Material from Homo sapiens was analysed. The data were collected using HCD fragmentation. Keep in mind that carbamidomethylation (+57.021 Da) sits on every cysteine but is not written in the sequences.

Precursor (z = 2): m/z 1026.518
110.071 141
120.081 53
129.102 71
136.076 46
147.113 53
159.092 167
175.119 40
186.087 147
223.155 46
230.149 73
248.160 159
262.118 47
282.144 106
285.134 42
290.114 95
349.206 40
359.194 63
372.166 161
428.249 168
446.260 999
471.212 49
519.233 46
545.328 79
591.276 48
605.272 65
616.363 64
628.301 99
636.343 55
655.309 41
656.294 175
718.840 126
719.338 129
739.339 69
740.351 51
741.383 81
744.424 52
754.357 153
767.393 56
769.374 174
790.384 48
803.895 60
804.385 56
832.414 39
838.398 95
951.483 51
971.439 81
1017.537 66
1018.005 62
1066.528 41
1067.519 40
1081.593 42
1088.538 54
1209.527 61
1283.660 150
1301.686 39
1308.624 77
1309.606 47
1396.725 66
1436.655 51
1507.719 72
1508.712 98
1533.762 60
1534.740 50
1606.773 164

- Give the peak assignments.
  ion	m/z
y1 +K	147.11
y2 +T	248.16
y3 +T	349.21
y4 +P	446.26
y5 +V	545.33
y6 +A	616.36
y7 +Q	744.42
y10 +THV	1081.59
y12 +SD	1283.66
y13 +I	1396.73
y14²⁺ +H	767.39
b2 +GQ	186.09
b3 +W	372.17
b4 +F	519.23
b5 +H	656.29
b6 +I	769.37
b8 +SD	971.44
b10 +TH	1209.53
b10²⁺	605.27
b11 +V	1308.62
b12 +Q	1436.66
b12²⁺	718.84
b13 +A	1507.72
b13²⁺	754.36
b14 +V	1606.77
b14²⁺	803.90
y1-H2O	129.10
y2-H2O	230.15
y4-H2O	428.25
y15-NH3²⁺	832.41
b7-H2O	838.40
a5	628.30
a6	741.38
p-NH3²⁺	1018.01
int FH	285.13
int WFH	471.21
immonium H	110.07
immonium F	120.08
immonium W	159.09
b12²⁺ M+1	719.34
b13 M+1	1508.71

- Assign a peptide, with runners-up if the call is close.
  GQWFHISDTHVQAVPTTK (almost certain)

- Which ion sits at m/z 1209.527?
  m/z 1209.527 is assigned as b10, that is, the first 10 residues (GQWFHISDTH), charge 1+.

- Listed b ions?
  b2, b3, b4, b5, b6, b8, b10, b11, b12, b13 and b14.

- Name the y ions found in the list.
  y1, y2, y3, y4, y5, y6, y7, y10, y12, y13 and y14.

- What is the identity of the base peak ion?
  m/z 446.260 represents y4, namely the last 4 residues (PTTK), charge 1+.